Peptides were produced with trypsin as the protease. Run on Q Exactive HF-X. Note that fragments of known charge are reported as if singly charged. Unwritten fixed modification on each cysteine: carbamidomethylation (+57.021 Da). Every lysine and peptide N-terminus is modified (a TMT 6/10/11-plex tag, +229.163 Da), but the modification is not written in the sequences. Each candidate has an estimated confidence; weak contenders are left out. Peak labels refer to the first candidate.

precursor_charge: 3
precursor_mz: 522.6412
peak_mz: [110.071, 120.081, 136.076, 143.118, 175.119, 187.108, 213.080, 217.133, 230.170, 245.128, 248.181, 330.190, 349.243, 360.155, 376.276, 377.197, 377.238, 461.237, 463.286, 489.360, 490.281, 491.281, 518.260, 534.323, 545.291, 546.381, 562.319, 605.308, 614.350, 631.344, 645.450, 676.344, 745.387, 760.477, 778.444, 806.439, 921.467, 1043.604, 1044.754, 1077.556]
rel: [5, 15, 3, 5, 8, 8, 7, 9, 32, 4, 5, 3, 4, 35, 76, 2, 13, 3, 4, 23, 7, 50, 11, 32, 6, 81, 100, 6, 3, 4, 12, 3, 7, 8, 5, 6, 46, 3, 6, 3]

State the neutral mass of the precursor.
The calculation (m/z − 1.00728) × 3 returns 1564.902 Da.

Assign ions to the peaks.
y1 376.276 | y2 489.360 | y3 546.381 | y4 645.450 | y5 760.477 | b1 377.238 | b2 491.281 | b3 562.319 | b5 806.439 | b6 921.467 | b8 1077.556 | b3-NH3 545.291 | a1 349.243 | a2 463.286 | a3 534.323 | a5 778.444 | int(PF-CO) 217.133 | int(PF) 245.128 | int(PFD) 360.155 | imm F 120.081 | intact tag 230.170

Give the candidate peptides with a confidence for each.
FNAPFDVGIK
ID confidence: almost certain

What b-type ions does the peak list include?
b1, b2, b3, b5, b6 and b8.

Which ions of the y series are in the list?
y1, y2, y3, y4 and y5.